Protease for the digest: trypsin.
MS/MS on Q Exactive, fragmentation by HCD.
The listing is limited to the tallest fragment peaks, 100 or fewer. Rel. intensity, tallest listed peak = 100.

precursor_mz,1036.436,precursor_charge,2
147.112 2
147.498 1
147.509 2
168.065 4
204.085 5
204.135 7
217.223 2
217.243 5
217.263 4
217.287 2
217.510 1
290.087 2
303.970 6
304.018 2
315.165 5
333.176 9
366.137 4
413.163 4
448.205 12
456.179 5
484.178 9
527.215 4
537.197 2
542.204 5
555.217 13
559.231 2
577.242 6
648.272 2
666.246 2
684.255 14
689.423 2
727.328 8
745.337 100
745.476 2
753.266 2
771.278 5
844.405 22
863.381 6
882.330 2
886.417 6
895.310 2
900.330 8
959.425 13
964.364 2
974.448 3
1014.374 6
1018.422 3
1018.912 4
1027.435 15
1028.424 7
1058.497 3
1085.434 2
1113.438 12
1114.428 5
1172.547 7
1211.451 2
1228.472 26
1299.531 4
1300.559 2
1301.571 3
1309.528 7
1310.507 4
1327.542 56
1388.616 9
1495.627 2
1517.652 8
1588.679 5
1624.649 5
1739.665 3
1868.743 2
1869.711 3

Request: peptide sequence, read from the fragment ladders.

The precursor appears at m/z 1036.436 with charge 2+; its neutral mass is 2070.857 Da.

y ladder, read from the C-terminal end, beginning with water plus a proton (19.018):
y1 147.112: +128.094 = K
y2 204.135: +57.023 = G
y3 333.176: +129.041 = E
y4 448.205: +115.029 = D
y5 577.242: +129.037 = E
y6 648.272: +71.030 = A
y7 745.337: +97.065 = P
y8 844.405: +99.068 = V
y9 959.425: +115.020 = D
y10 1058.497: +99.072 = V
y11 1172.547: +114.050 = N
y12 1301.571: +129.024 = E
y13 1388.616: +87.045 = S
y14 1517.652: +129.036 = E
y15 1588.679: +71.027 = A
Intact peptide (MH+) less the final y ion: 483.19 = a stretch of undetermined residues

Reading the b ions from the N-terminus, with a proton (1.007) as the start:
b ion 484.178: +483.171 = a stretch of undetermined residues
b ion 555.217: +71.039 = A
b ion 684.255: +129.038 = E
b ion 771.278: +87.023 = S
b ion 900.330: +129.052 = E
b ion 1014.374: +114.044 = N
b ion 1113.438: +99.064 = V
b ion 1228.472: +115.034 = D
b ion 1327.542: +99.070 = V
b ion 1495.627: +168.085 = perhaps A + P (order unknown)
b ion 1868.743: +373.116 = a stretch of undetermined residues
MH+ - H2O - last b ion: 185.11 = perhaps G + K (order unknown)

From these steps alone: [483.171]AESENVDVPAEDEGK.

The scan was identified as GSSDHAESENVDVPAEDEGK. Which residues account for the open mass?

- GSSDH: calculated 483.171, observed 483.171
Whole peptide: calculated 2070.861 Da, measured 2070.857.

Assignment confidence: confident, 99%
Ions assigned: 147.112 -> y1, 204.135 -> y2, 333.176 -> y3, 448.205 -> y4, 577.242 -> y5, 648.272 -> y6, 745.337 -> y7, 844.405 -> y8, 959.425 -> y9, 1058.497 -> y10, 1172.547 -> y11, 1301.571 -> y12, 1388.616 -> y13, 1517.652 -> y14, 1588.679 -> y15, 863.381 -> y16^2, 484.178 -> b5, 555.217 -> b6, 684.255 -> b7, 771.278 -> b8, 900.330 -> b9, 1014.374 -> b10, 1113.438 -> b11, 1228.472 -> b12, 1327.542 -> b13, 1495.627 -> b15, 1624.649 -> b16, 1739.665 -> b17, 1868.743 -> b18, 315.165 -> y3-18, 559.231 -> y5-18, 727.328 -> y7-18, 537.197 -> b6-18, 666.246 -> b7-18, 753.266 -> b8-18, 882.330 -> b9-18, 1211.451 -> b12-17, 1309.528 -> b13-18, 1310.507 -> b13-17, 456.179 -> a5, 1027.435 -> prec-18^2, 413.163 -> internal-PAED, 542.204 -> internal-PAEDE